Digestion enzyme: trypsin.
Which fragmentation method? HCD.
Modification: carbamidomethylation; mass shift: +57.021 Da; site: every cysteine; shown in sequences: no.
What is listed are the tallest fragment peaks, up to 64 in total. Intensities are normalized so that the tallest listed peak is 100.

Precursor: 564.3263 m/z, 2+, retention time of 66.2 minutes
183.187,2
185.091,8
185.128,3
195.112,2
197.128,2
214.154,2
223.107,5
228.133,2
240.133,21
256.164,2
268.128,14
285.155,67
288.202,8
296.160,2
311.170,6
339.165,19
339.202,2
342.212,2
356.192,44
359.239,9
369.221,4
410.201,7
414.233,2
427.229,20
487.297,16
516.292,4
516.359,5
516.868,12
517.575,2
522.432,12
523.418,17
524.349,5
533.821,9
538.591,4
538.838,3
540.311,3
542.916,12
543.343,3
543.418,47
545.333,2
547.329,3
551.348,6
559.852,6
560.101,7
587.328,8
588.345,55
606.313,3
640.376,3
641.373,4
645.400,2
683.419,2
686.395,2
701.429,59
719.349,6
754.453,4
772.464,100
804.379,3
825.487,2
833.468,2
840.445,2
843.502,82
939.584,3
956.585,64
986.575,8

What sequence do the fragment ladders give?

A neutral mass of 1126.638 Da follows from the precursor at m/z 564.3263 with charge 2+.

y ions, from the C-terminus, starting at water plus a proton (19.018):
y2 288.202: +269.184 = a mass that would fit L/I + R
y3 359.239: +71.037 = A
y4 487.297: +128.058 = Q
y5 588.345: +101.048 = T
y6 701.429: +113.084 = L/I
y7 772.464: +71.035 = A
y8 843.502: +71.038 = A
y9 956.585: +113.083 = L/I
Between the last y ion and the whole peptide (MH+): 171.06 = a mass that would fit G + N

From the N-terminus, the b series, with one proton (1.007) as its origin:
b2 285.155: +284.148 = a mass that would fit Q + R
b3 356.192: +71.037 = A
b4 427.229: +71.037 = A
b5 540.311: +113.082 = L/I

What the steps support is (171.06 Da)LAALTQA(269.184 Da); they leave the rest open. I and L are not distinguished.

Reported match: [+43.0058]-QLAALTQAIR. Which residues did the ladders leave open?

The gap of 171.06 is [+43.0058]-Q, calculated 171.064.
The gap of 269.184 is IR, calculated 269.185.
Total: 1126.646 Da calculated, 1126.638 Da from the precursor.

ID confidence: secure
Ions assigned:
185.128 int(LA)
256.164 int(LAA)
268.128 b2-NH3
285.155 b2
288.202 y2
339.165 b3-NH3
342.212 y3-NH3
356.192 b3
359.239 y3
410.201 b4-NH3
414.233 int(ALTQ)
427.229 b4
487.297 y4
540.311 b5
588.345 y5
683.419 y6-H2O
701.429 y6
754.453 y7-H2O
772.464 y7
825.487 y8-H2O
843.502 y8
956.585 y9